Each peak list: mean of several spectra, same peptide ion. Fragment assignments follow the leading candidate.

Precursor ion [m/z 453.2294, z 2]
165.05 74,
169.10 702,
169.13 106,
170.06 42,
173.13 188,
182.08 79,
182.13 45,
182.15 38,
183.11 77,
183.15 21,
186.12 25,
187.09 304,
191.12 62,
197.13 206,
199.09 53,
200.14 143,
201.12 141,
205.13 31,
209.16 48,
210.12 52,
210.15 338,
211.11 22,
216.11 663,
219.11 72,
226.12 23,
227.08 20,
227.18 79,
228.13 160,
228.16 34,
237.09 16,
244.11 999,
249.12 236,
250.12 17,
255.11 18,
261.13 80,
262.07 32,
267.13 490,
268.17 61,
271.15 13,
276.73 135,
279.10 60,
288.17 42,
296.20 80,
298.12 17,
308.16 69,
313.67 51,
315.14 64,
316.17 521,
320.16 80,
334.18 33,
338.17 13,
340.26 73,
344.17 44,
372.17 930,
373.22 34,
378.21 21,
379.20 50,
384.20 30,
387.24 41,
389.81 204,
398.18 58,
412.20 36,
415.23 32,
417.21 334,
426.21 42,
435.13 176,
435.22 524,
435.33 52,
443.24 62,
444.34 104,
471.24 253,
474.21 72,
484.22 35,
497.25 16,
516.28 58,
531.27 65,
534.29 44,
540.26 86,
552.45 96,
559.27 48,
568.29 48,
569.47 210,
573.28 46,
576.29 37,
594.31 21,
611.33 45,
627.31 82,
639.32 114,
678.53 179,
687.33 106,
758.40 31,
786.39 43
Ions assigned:
| m/z | ion |
|---|---|
| 267.13 | y2 +FT |
| 338.17 | y3 +A |
| 435.22 | y4 +P |
| 534.29 | y5 +V |
| 244.11 | b2 +GW |
| 372.17 | b3 +Q |
| 471.24 | b4 +V |
| 568.29 | b5 +P |
| 639.32 | b6 +A |
| 786.39 | b7 +F |
| 249.12 | y2-H2O |
| 320.16 | y3-H2O |
| 417.21 | y4-H2O |
| 516.28 | y5-H2O |
| 216.11 | a2 |
| 344.17 | a3 |
| 443.24 | a4 |
| 611.33 | a6 |
| 758.40 | a7 |
| 169.10 | PA internal |
| 169.13 | VP-CO internal |
| 191.12 | AF-CO internal |
| 197.13 | VP internal |
| 200.14 | QV-CO internal |
| 219.11 | AF internal |
| 228.13 | QV internal |
| 268.17 | VPA internal |
| 315.14 | WQ internal |
| 316.17 | PAF internal |
| 415.23 | VPAF internal |
| 250.12 | y2-H2O 13C |
Rank 1: GWQVPAFT
Reliability: 0.99
Competing matches: nothing close
Molecular formula: C44H60N10O11 | Theoretical neutral mass: 904.4443 Da | Share of listed intensity explained: 62% | Backbone bonds with an ion: 6 of 7

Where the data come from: Taxonomy: Escherichia coli. Ions fragmented via HCD.